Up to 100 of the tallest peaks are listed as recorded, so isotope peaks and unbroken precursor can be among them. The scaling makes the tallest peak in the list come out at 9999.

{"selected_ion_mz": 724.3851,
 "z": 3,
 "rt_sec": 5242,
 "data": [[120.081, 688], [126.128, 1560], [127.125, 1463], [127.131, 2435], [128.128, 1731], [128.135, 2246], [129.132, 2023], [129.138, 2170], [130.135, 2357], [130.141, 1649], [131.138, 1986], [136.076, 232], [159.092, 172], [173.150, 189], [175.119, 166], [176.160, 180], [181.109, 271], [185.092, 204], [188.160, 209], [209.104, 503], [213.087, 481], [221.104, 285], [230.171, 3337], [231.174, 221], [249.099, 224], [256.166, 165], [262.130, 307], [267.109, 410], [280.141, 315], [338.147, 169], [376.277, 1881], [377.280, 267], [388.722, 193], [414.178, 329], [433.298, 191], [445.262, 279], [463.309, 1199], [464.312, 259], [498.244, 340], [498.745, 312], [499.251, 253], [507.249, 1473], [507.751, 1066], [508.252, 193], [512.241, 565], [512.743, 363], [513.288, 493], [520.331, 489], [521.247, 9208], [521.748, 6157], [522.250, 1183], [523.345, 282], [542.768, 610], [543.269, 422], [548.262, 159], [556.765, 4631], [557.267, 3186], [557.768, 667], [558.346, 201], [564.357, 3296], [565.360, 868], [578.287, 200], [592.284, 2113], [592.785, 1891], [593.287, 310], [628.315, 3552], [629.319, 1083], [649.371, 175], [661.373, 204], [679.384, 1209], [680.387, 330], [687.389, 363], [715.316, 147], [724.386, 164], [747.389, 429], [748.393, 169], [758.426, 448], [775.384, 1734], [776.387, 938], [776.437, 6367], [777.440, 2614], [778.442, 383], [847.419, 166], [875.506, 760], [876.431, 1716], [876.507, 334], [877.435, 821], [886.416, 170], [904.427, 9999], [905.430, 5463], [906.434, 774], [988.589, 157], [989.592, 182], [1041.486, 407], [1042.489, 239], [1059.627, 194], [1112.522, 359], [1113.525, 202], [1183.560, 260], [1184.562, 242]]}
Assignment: (+229.16)-PGEDFEHAALVPDTSK(+229.16), 99%
PTMs: a TMT 6/10/11-plex tag on the N-terminus and a TMT 6/10/11-plex tag on K16; Elemental formula: C91[13C]8H153N21[15N]2O31; Theoretical neutral mass: 2170.1312 Da; Precursor mass error: +1.0 ppm; Intensity explained: 92%; Bond coverage: 13 of 15; Protein: Microtubule-associated protein 2 (Map2, P20357); Location: 188-203; Organism: Mus musculus; Order taken from the database: P1-E3
Peak assignments: 904.427 = b(6); 521.247 = b(7)++; 776.437 = y(5); 521.748 = b(7)++ iso1; 905.430 = b(6) iso1; 556.765 = b(8)++; 628.315 = b(4); 230.171 = tag ion; 564.357 = y(3); 557.267 = b(8)++ iso1; 777.440 = y(5) iso1; 127.131 = reporter; 130.135 = reporter; 128.135 = reporter; 129.138 = reporter; 592.284 = b(9)++; 129.132 = reporter; 131.138 = reporter; 592.785 = b(9)++ iso1; 376.277 = y(1); 775.384 = b(5); 128.128 = reporter; 876.431 = a(6); 130.141 = reporter; 126.128 = reporter; 127.125 = reporter; 679.384 = y(4); 463.309 = y(2); 522.250 = b(7)++ iso2; 629.319 = b(4) iso1; 776.387 = b(5) iso1; 565.360 = y(3) iso1; 877.435 = a(6) iso1; 906.434 = b(6) iso2; 875.506 = y(6); 120.081 = imm F; 557.768 = b(8)++ iso2; 512.241 = b(7)-H2O++; 209.104 = HA internal; 513.288 = b(3); 213.087 = PD internal; 758.426 = y(5)-H2O; 747.389 = a(5); 267.109 = EH internal; 1041.486 = b(7); 778.442 = y(5) iso2; 512.743 = b(7)-H2O++ iso1; 1112.522 = b(8); 876.507 = y(6) iso1; 680.387 = y(4) iso1; 414.178 = FEH internal; 280.141 = HAA internal; 593.287 = b(9)++ iso2; 181.109 = HA-CO internal; 377.280 = y(1) iso1; 1183.560 = b(9); 464.312 = y(2) iso1; 1184.562 = b(9) iso1; 1042.489 = b(7) iso1; 249.099 = EH-H2O internal; 231.174 = tag ion iso1; 661.373 = y(4)-H2O; 185.092 = PD-CO internal; 1113.525 = b(8) iso1; 1059.627 = y(8); 388.722 = y(5)++; 989.592 = y(7) iso1; 886.416 = b(6)-H2O; 338.147 = EHA internal; 748.393 = a(5) iso1; 256.166 = AAL internal; 724.386 = prec+++; 988.589 = y(7)

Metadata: The sample originates from Mus musculus. Proteins were proteolysed with trypsin. MS instrument: Orbitrap Fusion Lumos.